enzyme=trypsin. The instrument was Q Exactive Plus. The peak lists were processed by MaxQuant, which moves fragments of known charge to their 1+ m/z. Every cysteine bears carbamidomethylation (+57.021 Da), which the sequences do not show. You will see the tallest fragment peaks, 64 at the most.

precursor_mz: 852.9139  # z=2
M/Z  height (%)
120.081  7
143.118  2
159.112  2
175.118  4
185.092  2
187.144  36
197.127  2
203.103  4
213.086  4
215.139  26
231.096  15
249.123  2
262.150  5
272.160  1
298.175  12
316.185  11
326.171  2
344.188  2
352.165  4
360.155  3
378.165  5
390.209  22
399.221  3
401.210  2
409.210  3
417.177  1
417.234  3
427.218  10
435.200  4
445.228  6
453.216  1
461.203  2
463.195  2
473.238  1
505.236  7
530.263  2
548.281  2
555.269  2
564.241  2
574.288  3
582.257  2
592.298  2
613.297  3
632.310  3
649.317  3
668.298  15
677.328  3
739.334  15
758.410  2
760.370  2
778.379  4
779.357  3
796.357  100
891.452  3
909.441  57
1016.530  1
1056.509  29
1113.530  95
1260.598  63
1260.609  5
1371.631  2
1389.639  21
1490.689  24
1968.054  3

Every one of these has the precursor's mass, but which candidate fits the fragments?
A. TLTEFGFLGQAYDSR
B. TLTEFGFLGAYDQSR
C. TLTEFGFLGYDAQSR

Choose B, TLTEFGFLGAYDQSR. Counting the matched b and y ions gives 15 for A, 18 for B and 16 for C.

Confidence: very strong, 99%
Peak annotations: 175.118 (y1), 262.150 (y2), 390.209 (y3), 505.236 (y4), 668.298 (y5), 739.334 (y6), 796.357 (y7), 909.441 (y8), 1056.509 (y9), 1113.530 (y10), 1260.598 (y11), 1389.639 (y12), 1490.689 (y13), 215.139 (b2), 316.185 (b3), 445.228 (b4), 592.298 (b5), 649.317 (b6), 1371.631 (y12-H2O), 197.127 (b2-H2O), 298.175 (b3-H2O), 427.218 (b4-H2O), 574.288 (b5-H2O), 778.379 (b7-H2O), 891.452 (b8-H2O), 187.144 (a2), 417.234 (a4), 203.103 (TE-CO internal), 213.086 (TE-H2O internal), 231.096 (TE internal), 352.165 (FGF internal), 360.155 (TEF-H2O internal), 378.165 (TEF internal), 120.081 (imm F)